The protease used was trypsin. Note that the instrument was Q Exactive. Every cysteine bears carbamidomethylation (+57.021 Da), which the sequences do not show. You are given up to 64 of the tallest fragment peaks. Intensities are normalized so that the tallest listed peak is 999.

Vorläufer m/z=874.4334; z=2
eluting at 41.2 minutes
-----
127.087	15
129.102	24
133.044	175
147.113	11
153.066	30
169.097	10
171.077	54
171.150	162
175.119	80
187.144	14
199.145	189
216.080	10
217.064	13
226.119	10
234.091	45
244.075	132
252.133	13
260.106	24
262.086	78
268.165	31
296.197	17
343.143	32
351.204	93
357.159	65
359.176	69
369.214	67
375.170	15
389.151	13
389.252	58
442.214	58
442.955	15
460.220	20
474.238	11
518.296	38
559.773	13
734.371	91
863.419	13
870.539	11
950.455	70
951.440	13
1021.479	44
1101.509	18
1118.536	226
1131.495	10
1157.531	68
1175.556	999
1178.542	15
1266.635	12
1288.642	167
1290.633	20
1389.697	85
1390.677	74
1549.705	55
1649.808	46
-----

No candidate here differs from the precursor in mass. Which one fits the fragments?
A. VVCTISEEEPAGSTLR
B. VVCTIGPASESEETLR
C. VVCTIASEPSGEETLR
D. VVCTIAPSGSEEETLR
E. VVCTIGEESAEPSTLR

Select B (VVCTIGPASESEETLR). b and y ions matched: 9 for A, 17 for B, 11 for C, 12 for D and 11 for E.

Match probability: 99%
What each peak is:
1175.56	y11
1118.54	y10
199.15	b2
133.04	imm(C(cam))
1288.64	y12
171.15	a2
244.08	int. CT-H2O
734.37	y6
1389.70	y13
175.12	y1
262.09	int. CT
950.46	y8
359.18	b3
1157.53	y11-H2O
369.21	int. TIGP
357.16	int. CTI-H2O
442.21	b4-H2O
389.25	y3
1549.71	y14
234.09	int. CT-CO
1021.48	y9
518.30	y4
268.17	int. IGP
260.11	int. VC
460.22	b4
1101.51	b11
375.17	int. CTI
863.42	y7
559.77	y10(2+)
474.24	int. VCTI
169.10	int. PA
226.12	int. GPA